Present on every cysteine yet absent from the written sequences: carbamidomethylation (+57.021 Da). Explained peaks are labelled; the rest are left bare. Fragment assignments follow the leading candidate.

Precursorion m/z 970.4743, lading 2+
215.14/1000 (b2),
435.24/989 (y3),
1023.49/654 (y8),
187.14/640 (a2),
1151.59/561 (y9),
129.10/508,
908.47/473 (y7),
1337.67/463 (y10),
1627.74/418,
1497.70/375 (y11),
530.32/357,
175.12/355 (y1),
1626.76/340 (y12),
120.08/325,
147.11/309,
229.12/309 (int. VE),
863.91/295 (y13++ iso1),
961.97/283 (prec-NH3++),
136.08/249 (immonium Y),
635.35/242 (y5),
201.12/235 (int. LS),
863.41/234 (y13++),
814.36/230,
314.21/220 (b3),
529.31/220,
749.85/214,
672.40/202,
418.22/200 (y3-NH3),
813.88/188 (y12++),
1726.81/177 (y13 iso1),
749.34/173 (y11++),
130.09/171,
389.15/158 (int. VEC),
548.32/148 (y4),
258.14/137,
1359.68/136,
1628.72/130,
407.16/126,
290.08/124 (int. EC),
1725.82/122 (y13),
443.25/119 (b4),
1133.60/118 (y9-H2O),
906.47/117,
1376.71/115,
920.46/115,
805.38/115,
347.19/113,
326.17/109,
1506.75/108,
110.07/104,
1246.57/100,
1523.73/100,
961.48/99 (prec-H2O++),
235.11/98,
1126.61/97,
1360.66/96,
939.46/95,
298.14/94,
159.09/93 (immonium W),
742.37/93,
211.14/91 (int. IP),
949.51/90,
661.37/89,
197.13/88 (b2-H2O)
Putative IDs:
1) TLVECWKDCLSIPYR (99%)
Modified residues: only the fixed ones
Formula: C86H134N22O25S2
Calculated mass: 1938.9332 Da
Mass error: +0.4 ppm
Share of listed intensity explained: 65%
Backbone bonds with an ion: 11 of 14
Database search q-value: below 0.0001
Protein: DNA-dependent protein kinase catalytic subunit (PRKDC, P78527)
Organism: Homo sapiens
Precursor neutral mass: 1938.934 Da

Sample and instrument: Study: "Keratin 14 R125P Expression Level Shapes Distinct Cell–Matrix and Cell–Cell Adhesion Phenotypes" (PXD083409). Sampled organism(s): Homo sapiens. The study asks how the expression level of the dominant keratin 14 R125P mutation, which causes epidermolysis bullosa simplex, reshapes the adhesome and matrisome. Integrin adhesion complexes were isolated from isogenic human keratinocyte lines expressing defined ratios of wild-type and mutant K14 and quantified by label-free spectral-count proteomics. The sample: material: integrin adhesion complexes from keratinocytes; time: 72 h culture; extract: DTBP-crosslinked integrin adhesion complex isolation, in-gel trypsin digestion. enzyme=trypsin. Instrument used: Q Exactive HF.